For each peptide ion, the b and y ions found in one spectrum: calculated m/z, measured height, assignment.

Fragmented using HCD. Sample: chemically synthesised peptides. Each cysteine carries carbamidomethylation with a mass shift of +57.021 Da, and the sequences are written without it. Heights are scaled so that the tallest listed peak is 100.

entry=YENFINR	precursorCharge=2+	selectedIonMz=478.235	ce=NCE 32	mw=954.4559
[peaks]
moz=175.119; height=16.0; ann=y(1)
moz=289.162; height=14.0; ann=y(2)
moz=293.113; height=20.0; ann=b(2)
moz=402.246; height=22.0; ann=y(3)
moz=407.156; height=6.0; ann=b(3)
moz=549.314; height=24.0; ann=y(4)
moz=663.357; height=100.0; ann=y(5)
moz=792.400; height=43.0; ann=y(6)

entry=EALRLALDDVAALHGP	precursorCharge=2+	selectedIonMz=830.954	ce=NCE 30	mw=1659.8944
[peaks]
moz=173.092; height=11.0; ann=y(2)
moz=310.151; height=96.0; ann=y(3)
moz=423.235; height=13.0; ann=y(4)
moz=494.272; height=8.0; ann=y(5)
moz=548.803; height=25.0; ann=b(10)++
moz=584.322; height=29.0; ann=b(11)++
moz=619.841; height=16.0; ann=b(12)++
moz=664.378; height=9.0; ann=y(7)
moz=730.915; height=15.0; ann=y(14)++
moz=744.912; height=61.0; ann=b(14)++
moz=773.423; height=65.0; ann=b(15)++
moz=882.504; height=17.0; ann=b(8)
moz=997.531; height=34.0; ann=b(9)
moz=1096.600; height=7.0; ann=b(10)
moz=1167.637; height=9.0; ann=b(11)
moz=1238.674; height=42.0; ann=b(12)
moz=1351.758; height=100.0; ann=b(13)

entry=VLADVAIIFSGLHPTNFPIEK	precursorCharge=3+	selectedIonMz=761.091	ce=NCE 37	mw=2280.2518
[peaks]
moz=147.113; height=15.0; ann=y(1)
moz=213.160; height=100.0; ann=b(2)
moz=276.155; height=28.0; ann=y(2)
moz=284.197; height=27.0; ann=b(3)
moz=389.239; height=5.0; ann=y(3)
moz=399.224; height=53.0; ann=b(4)
moz=473.256; height=2.0; ann=y(8)++
moz=486.292; height=65.0; ann=y(4)
moz=498.292; height=4.0; ann=b(5)
moz=541.785; height=5.0; ann=y(9)++
moz=569.329; height=6.0; ann=b(6)
moz=626.838; height=2.0; ann=y(11)++
moz=633.361; height=12.0; ann=y(5)
moz=670.354; height=10.0; ann=y(12)++
moz=743.888; height=10.0; ann=y(13)++
moz=747.404; height=8.0; ann=y(6)
moz=800.430; height=15.0; ann=y(14)++
moz=848.451; height=9.0; ann=y(7)
moz=856.972; height=4.0; ann=y(15)++
moz=892.491; height=3.0; ann=y(16)++
moz=945.504; height=85.0; ann=y(8)
moz=1035.057; height=1.0; ann=y(19)++
moz=1082.563; height=16.0; ann=y(9)
moz=1195.647; height=4.0; ann=y(10)
moz=1252.668; height=12.0; ann=y(11)
moz=1339.700; height=14.0; ann=y(12)
moz=1486.769; height=17.0; ann=y(13)
moz=1599.853; height=10.0; ann=y(14)
moz=1712.937; height=2.0; ann=y(15)

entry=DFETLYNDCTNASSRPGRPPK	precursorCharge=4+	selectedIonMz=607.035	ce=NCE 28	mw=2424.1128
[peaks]
moz=147.113; height=7.0; ann=y(1)
moz=249.163; height=7.0; ann=y(4)++
moz=263.103; height=24.0; ann=b(2)
moz=392.145; height=11.0; ann=b(3)
moz=491.283; height=15.0; ann=y(9)++
moz=493.193; height=11.0; ann=b(4)
moz=526.802; height=20.0; ann=y(10)++
moz=552.934; height=5.0; ann=y(15)+++
moz=583.823; height=37.0; ann=y(11)++
moz=606.277; height=9.0; ann=b(5)
moz=607.288; height=100.0; ann=y(16)+++
moz=634.347; height=60.0; ann=y(12)++
moz=644.983; height=5.0; ann=y(17)+++
moz=714.362; height=34.0; ann=y(13)++
moz=769.340; height=4.0; ann=b(6)
moz=771.876; height=46.0; ann=y(14)++
moz=828.897; height=54.0; ann=y(15)++
moz=910.429; height=30.0; ann=y(16)++
moz=966.971; height=3.0; ann=y(17)++

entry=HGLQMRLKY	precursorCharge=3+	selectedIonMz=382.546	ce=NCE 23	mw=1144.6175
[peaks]
moz=182.081; height=59.6; ann=y(1)
moz=195.088; height=8.5; ann=b(2)
moz=308.172; height=4.3; ann=b(3)
moz=310.176; height=4.3; ann=y(2)
moz=362.190; height=12.8; ann=b(6)++
moz=418.732; height=8.5; ann=b(7)++
moz=419.734; height=2.1; ann=y(6)++
moz=423.260; height=4.3; ann=y(3)
moz=436.230; height=8.5; ann=b(4)
moz=476.276; height=4.3; ann=y(7)++
moz=482.779; height=100.0; ann=b(8)++
moz=504.787; height=42.6; ann=y(8)++
moz=710.402; height=4.3; ann=y(5)
moz=838.460; height=4.3; ann=y(6)

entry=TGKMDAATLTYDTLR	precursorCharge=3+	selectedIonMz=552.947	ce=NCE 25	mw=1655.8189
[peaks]
moz=175.119; height=2.0; ann=y(1)
moz=287.171; height=2.0; ann=b(3)
moz=288.203; height=1.0; ann=y(2)
moz=334.174; height=6.0; ann=y(5)++
moz=338.160; height=4.0; ann=b(7)++
moz=384.698; height=12.0; ann=y(6)++
moz=388.684; height=10.0; ann=b(8)++
moz=389.251; height=11.0; ann=y(3)
moz=418.212; height=1.0; ann=b(4)
moz=441.240; height=8.0; ann=y(7)++
moz=445.226; height=6.0; ann=b(9)++
moz=495.750; height=18.0; ann=b(10)++
moz=504.278; height=40.0; ann=y(4)
moz=533.239; height=3.0; ann=b(5)
moz=604.276; height=9.0; ann=b(6)
moz=667.341; height=73.0; ann=y(5)
moz=675.313; height=28.0; ann=b(7)
moz=685.835; height=4.0; ann=y(12)++
moz=768.389; height=100.0; ann=y(6)
moz=776.361; height=40.0; ann=b(8)
moz=881.473; height=16.0; ann=y(7)
moz=889.445; height=17.0; ann=b(9)
moz=982.520; height=5.0; ann=y(8)
moz=990.492; height=5.0; ann=b(10)

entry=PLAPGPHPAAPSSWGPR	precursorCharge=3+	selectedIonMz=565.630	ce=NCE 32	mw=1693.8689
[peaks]
moz=175.119; height=6.0; ann=y(1)
moz=211.144; height=71.0; ann=b(2)
moz=272.172; height=3.0; ann=y(2)
moz=282.181; height=33.0; ann=b(3)
moz=329.193; height=4.0; ann=y(3)
moz=335.687; height=12.0; ann=b(7)++
moz=379.234; height=2.0; ann=b(4)
moz=384.214; height=2.0; ann=b(8)++
moz=393.698; height=8.0; ann=y(7)++
moz=419.732; height=6.0; ann=b(9)++
moz=429.217; height=2.0; ann=y(8)++
moz=436.255; height=7.0; ann=b(5)
moz=455.251; height=4.0; ann=b(10)++
moz=513.262; height=13.0; ann=y(10)++
moz=515.273; height=2.0; ann=y(4)
moz=533.308; height=5.0; ann=b(6)
moz=581.791; height=4.0; ann=y(11)++
moz=602.305; height=3.0; ann=y(5)
moz=630.318; height=7.0; ann=y(12)++
moz=658.828; height=13.0; ann=y(13)++
moz=670.367; height=10.0; ann=b(7)
moz=689.337; height=4.0; ann=y(6)
moz=707.355; height=100.0; ann=y(14)++
moz=742.873; height=69.0; ann=y(15)++
moz=786.389; height=28.0; ann=y(7)
moz=799.415; height=20.0; ann=y(16)++
moz=857.426; height=12.0; ann=y(8)
moz=909.494; height=1.0; ann=b(10)
moz=928.464; height=7.0; ann=y(9)
moz=1025.516; height=43.0; ann=y(10)
moz=1162.575; height=2.0; ann=y(11)
moz=1316.649; height=2.0; ann=y(13)

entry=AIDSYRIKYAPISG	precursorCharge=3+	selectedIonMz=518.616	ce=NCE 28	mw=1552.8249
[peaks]
moz=163.071; height=95.0; ann=y(2)
moz=185.128; height=39.0; ann=b(2)
moz=300.155; height=9.0; ann=b(3)
moz=373.208; height=10.0; ann=y(4)
moz=387.187; height=2.0; ann=b(4)
moz=444.245; height=3.0; ann=y(5)
moz=555.801; height=2.0; ann=b(9)++
moz=584.330; height=1.0; ann=y(10)++
moz=591.319; height=27.0; ann=b(10)++
moz=607.309; height=1.0; ann=y(6)
moz=627.846; height=7.0; ann=y(11)++
moz=639.846; height=12.0; ann=b(11)++
moz=685.359; height=100.0; ann=y(12)++
moz=696.388; height=40.0; ann=b(12)++
moz=706.352; height=4.0; ann=b(6)
moz=739.904; height=2.0; ann=b(13)++
moz=741.901; height=9.0; ann=y(13)++
moz=819.436; height=5.0; ann=b(7)
moz=947.531; height=2.0; ann=b(8)
moz=1110.594; height=2.0; ann=b(9)
moz=1181.631; height=7.0; ann=b(10)

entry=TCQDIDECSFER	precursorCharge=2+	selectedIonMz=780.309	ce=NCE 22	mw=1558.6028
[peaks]
moz=175.119; height=15.0; ann=y(1)
moz=262.086; height=77.0; ann=b(2)
moz=304.162; height=10.0; ann=y(2)
moz=390.144; height=22.0; ann=b(3)
moz=451.230; height=10.0; ann=y(3)
moz=505.171; height=34.0; ann=b(4)
moz=538.262; height=16.0; ann=y(4)
moz=618.255; height=32.0; ann=b(5)
moz=649.770; height=23.0; ann=y(10)++
moz=698.293; height=27.0; ann=y(5)
moz=729.785; height=30.0; ann=y(11)++
moz=733.282; height=14.0; ann=b(6)
moz=827.335; height=28.0; ann=y(6)
moz=862.325; height=9.0; ann=b(7)
moz=942.362; height=100.0; ann=y(7)
moz=1022.355; height=6.0; ann=b(8)
moz=1055.446; height=23.0; ann=y(8)
moz=1170.473; height=62.0; ann=y(9)
moz=1298.532; height=78.0; ann=y(10)

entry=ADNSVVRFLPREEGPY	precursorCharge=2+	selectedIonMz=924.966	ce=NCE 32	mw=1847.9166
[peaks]
moz=182.081; height=2.0; ann=y(1)
moz=187.071; height=3.0; ann=b(2)
moz=279.134; height=29.0; ann=y(2)
moz=301.114; height=4.0; ann=b(3)
moz=336.155; height=12.0; ann=y(3)
moz=388.146; height=10.0; ann=b(4)
moz=487.215; height=4.0; ann=b(5)
moz=628.349; height=7.0; ann=b(11)++
moz=632.328; height=2.0; ann=y(10)++
moz=681.862; height=2.0; ann=y(11)++
moz=692.870; height=7.0; ann=b(12)++
moz=731.396; height=2.0; ann=y(12)++
moz=742.384; height=6.0; ann=b(7)
moz=757.392; height=27.0; ann=b(13)++
moz=774.912; height=3.0; ann=y(13)++
moz=785.902; height=5.0; ann=b(14)++
moz=831.934; height=100.0; ann=y(14)++
moz=834.429; height=4.0; ann=b(15)++
moz=847.394; height=20.0; ann=y(7)
moz=889.453; height=5.0; ann=b(8)
moz=960.479; height=7.0; ann=y(8)
moz=1002.537; height=13.0; ann=b(9)
moz=1107.547; height=9.0; ann=y(9)

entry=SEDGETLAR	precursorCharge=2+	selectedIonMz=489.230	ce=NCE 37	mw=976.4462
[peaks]
moz=175.119; height=24.0; ann=y(1)
moz=217.082; height=38.0; ann=b(2)
moz=246.156; height=13.0; ann=y(2)
moz=332.109; height=6.0; ann=b(3)
moz=359.240; height=11.0; ann=y(3)
moz=460.288; height=43.0; ann=y(4)
moz=589.330; height=10.0; ann=y(5)
moz=646.352; height=70.0; ann=y(6)
moz=761.379; height=100.0; ann=y(7)
moz=890.421; height=3.0; ann=y(8)